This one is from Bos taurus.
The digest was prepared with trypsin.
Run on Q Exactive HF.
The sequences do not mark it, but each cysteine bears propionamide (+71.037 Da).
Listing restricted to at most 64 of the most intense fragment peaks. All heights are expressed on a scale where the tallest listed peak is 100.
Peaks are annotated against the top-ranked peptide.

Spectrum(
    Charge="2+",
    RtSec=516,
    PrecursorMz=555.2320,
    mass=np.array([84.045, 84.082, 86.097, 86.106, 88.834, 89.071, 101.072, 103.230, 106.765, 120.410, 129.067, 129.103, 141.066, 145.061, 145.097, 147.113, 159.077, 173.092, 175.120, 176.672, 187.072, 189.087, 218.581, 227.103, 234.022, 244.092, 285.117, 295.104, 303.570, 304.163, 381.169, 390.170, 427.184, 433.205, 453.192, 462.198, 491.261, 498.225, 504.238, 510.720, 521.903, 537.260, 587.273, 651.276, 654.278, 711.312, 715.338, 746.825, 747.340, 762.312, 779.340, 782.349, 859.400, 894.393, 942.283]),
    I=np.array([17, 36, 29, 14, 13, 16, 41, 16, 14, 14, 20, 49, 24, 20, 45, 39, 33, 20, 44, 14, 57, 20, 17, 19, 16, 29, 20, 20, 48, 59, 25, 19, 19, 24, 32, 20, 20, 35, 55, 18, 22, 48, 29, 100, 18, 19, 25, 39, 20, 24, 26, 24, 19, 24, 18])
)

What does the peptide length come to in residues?
10 residues in total.

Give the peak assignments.
84.045 is imm. E-H2O, 101.072 is imm. Q, 159.077 is a2, 175.120 is y1, 187.072 is b2, 244.092 is b3, 304.163 is y2, 381.169 is y6-H2O^2, 390.170 is y6^2, 433.205 is y3, 453.192 is y8-H2O^2, 462.198 is y8^2, 504.238 is y4, 651.276 is y5, 715.338 is y6-CH4SO, 762.312 is y6-NH3, 779.340 is y6

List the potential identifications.
ADGSQM[Oxidation]AEER (99%)

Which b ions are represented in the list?
b2 and b3.

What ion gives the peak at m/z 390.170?
Peak at m/z 390.170, assigned y6^2: the last 6 residues (QMAEER), charge 2+.